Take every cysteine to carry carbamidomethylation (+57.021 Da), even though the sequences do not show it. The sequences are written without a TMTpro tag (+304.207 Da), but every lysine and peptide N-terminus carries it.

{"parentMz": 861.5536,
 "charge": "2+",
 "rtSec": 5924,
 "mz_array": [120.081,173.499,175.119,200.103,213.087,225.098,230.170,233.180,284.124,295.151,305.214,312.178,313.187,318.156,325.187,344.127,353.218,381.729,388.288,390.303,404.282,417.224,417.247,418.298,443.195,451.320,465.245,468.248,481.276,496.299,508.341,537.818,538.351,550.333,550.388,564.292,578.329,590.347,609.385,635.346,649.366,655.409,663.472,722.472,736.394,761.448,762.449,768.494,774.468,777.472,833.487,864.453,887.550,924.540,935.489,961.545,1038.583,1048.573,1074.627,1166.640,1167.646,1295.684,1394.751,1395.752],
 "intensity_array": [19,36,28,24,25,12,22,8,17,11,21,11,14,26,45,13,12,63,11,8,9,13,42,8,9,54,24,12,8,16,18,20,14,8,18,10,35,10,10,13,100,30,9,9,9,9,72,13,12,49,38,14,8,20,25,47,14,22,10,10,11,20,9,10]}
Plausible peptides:
- IGDALLLAISK | 90%
Mods: only the fixed ones
Calculated monoisotopic mass: 1721.0948 Da
Backbone bonds with an ion: 7 of 10
Organism: Rattus norvegicus
Measured neutral mass: 1721.093 Da
Peaks accounted for:
305.214 cleaved tag
390.303 a1
418.298 b1
451.320 y1
538.351 y2
590.347 b3
722.472 y4
774.468 b5
887.550 b6
Probably mixed in: CIALAQLLVEQNFPAIAIHR (3+, m/z 861.16): y1 175.119, y2 312.178, y4 496.299, b2 578.329, y5 609.385, b3 649.366, b4 762.449, y7 777.472, b5 833.487, y8 924.540, b6 961.545, y9 1038.583, b7 1074.627, y10 1166.640, y11 1295.684, y12 1394.751

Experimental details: Material from Rattus norvegicus was analysed. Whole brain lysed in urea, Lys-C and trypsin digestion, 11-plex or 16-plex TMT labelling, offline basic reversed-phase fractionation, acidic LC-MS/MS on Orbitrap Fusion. Sample details: material: whole brain. The sample was digested using trypsin. Mass spectrometer Orbitrap Fusion, fragmentation HCD.